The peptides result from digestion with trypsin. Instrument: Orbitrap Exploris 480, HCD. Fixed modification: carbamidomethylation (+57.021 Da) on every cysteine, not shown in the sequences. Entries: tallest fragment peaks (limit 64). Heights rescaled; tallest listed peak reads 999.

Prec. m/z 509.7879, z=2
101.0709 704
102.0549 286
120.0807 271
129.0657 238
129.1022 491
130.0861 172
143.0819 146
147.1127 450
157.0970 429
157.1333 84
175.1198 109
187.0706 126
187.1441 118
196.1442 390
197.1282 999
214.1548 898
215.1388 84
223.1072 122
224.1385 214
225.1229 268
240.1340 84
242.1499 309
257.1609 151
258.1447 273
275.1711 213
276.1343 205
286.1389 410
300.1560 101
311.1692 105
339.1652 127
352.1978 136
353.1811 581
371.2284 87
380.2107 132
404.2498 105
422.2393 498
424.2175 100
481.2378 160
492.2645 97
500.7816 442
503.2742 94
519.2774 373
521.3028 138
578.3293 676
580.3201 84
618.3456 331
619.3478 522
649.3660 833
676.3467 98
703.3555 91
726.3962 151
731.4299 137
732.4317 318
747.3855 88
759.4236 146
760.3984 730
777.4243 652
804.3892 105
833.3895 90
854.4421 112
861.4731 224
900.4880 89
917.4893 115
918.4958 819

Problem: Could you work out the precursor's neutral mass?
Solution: 1017.561 Da, i.e. (m/z − 1.00728) × 2.

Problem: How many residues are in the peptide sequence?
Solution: Peptide length = 9 residues.

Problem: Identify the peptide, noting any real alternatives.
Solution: QIQAGVFQK - confident, 99%

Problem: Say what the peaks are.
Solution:
101.0709  a1
120.0807  imm. F
129.0657  AG internal
129.1022  y1-H2O
130.0861  y1-NH3
147.1127  y1
157.0970  GV internal
214.1548  a2
224.1385  b2-H2O
225.1229  b2-NH3
242.1499  b2
257.1609  y2-H2O
258.1447  y2-NH3
275.1711  y2
276.1343  FQ internal
352.1978  b3-H2O
353.1811  b3-NH3
422.2393  y3
424.2175  b4-NH3
481.2378  b5-NH3
500.7816  precursor-H2O++
521.3028  y4
578.3293  y5
649.3660  y6
726.3962  b7-H2O
760.3984  y7-NH3
777.4243  y7

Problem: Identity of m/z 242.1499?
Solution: The m/z 242.1499 peak is b2, meaning the first 2 residues (QI), charge 1+.

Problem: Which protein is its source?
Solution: Putrescine-binding periplasmic protein (RL0763, Q1ML96, Rhizobium johnstonii), residues 89 to 97 (other genes whose proteins hold it: 6).